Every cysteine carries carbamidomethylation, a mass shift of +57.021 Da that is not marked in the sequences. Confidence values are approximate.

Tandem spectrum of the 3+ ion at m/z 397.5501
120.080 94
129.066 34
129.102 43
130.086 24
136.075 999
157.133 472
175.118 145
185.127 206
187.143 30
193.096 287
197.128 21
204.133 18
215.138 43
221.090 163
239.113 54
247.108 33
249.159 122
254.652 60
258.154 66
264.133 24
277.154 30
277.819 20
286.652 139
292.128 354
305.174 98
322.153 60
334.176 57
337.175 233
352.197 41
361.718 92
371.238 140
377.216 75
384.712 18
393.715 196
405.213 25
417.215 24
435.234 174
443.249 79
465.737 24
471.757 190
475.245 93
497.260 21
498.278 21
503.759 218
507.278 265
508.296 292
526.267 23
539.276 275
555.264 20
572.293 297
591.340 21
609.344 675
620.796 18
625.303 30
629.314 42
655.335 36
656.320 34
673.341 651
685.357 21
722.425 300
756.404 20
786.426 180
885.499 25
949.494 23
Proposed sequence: IAGYITHLM(ox)R
Confidence: 0.99
Formula: C53H87N15O14S
Bond coverage: 9 of 9
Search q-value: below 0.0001
From protein: Small ribosomal subunit protein eS17 (rps-17, O01692)
Protein positions: 50-59
Taxon: Caenorhabditis elegans
Measured neutral mass: 1189.628 Da
Residues the ladder does not order: none
Marked peaks: y1 175.118, y2 322.153, y3 435.234, y4 572.293, y4^2+ 286.652, y5 673.341, y5^2+ 337.175, y6 786.426, y6^2+ 393.715, y7 949.494, y7^2+ 475.245, y8^2+ 503.759, y9^2+ 539.276, b2 185.127, b4 405.213, b7 756.404, y2-CH4SO 258.154, y3-CH4SO 371.238, y4-CH4SO 508.296, y4-NH3 555.264, y4-CH4SO^2+ 254.652, y5-CH4SO 609.344, y5-H2O 655.335, y5-NH3 656.320, y5-CH4SO^2+ 305.174, y6-CH4SO 722.425, y6-CH4SO^2+ 361.718, y6-H2O^2+ 384.712, y7-CH4SO^2+ 443.249, y8-CH4SO^2+ 471.757, y9-CH4SO^2+ 507.278, a2 157.133, a4 377.216, int AG 129.066, int IT-CO 187.143, int GY-CO 193.096, int IT-H2O 197.128, int IT 215.138, int GY 221.090, int TH 239.113, int YI-CO 249.159, int YI 277.154, int AGY 292.128, int GYI 334.176, int ITH 352.197, immonium Y 136.075

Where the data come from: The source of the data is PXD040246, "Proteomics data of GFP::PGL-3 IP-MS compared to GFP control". Sample: Caenorhabditis elegans. The sample: material: embryos; treatment: heat stress (26 °C); extract: GFP-Trap immunoprecipitation. Digested with trypsin. Spectra from Orbitrap Exploris 480, fragmentation method HCD.